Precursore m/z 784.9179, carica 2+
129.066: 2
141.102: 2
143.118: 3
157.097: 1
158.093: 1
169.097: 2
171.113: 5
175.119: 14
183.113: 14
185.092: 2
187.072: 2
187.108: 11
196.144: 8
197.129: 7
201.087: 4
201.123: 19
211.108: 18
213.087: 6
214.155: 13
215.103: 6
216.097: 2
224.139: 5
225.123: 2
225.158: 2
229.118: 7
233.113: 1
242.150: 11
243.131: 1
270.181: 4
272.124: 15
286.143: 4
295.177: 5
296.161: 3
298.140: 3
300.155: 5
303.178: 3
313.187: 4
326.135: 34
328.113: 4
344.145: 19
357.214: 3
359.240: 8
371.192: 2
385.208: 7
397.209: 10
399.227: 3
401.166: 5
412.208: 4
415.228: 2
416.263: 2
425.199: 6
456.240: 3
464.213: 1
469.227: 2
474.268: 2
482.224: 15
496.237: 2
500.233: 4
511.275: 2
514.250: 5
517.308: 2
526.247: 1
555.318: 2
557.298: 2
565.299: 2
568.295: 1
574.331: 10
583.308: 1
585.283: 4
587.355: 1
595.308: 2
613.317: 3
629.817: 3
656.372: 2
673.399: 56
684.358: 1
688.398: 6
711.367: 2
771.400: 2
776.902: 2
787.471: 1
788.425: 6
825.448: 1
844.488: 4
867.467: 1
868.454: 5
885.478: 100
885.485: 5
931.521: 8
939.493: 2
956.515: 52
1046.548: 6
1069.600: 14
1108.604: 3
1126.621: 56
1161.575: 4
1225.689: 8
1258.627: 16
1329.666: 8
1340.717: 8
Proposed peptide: EVDVGLAPDVGTLQR
Confidence: 0.99
Next best: none in contention
Modified residues: none
Elemental formula: C67H113N19O24
Calculated mass: 1567.8206 Da
Backbone bonds with an ion: 13 of 14
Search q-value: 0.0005
Fragment annotation: 175.119 (y1), 303.178 (y2), 416.263 (y3), 517.308 (y4), 574.331 (y5), 673.399 (y6), 788.425 (y7), 885.478 (y8), 956.515 (y9), 1069.600 (y10), 1126.621 (y11), 1225.689 (y12), 1340.717 (y13), 229.118 (b2), 344.145 (b3), 500.233 (b5), 613.317 (b6), 684.358 (b7), 158.093 (y1-17), 656.372 (y6-17), 771.400 (y7-17), 867.467 (y8-18), 868.454 (y8-17), 939.493 (y9-17), 1108.604 (y11-18), 211.108 (b2-18), 326.135 (b3-18), 425.199 (b4-18), 482.224 (b5-18), 595.308 (b6-18), 201.123 (a2), 141.102 (int AP-28), 143.118 (int GL-28), 157.097 (int VG), 169.097 (int AP), 171.113 (int GL), 185.092 (int PD-28), 187.108 (int VD-28), 213.087 (int PD), 214.155 (int LQ-28), 215.103 (int VD), 242.150 (int LQ), 270.181 (int VGL), 272.124 (int DVG), 371.192 (int VDVG), 385.208 (int DVGL), 397.209 (int LAPD), 583.308 (int PDVGTL)

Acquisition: The study covers Spodoptera frugiperda and Trichoplusia ni. Conditions of this sample: strain: Sf21; material: cells; extract: tryptic peptides, high pH reversed-phase prefractionated; method: MaxQuant Andromeda peak list, HCD FTMS. Proteins were subjected to digestion with trypsin. Fragment peaks have been charge-reduced to 1+ wherever their charge could be determined.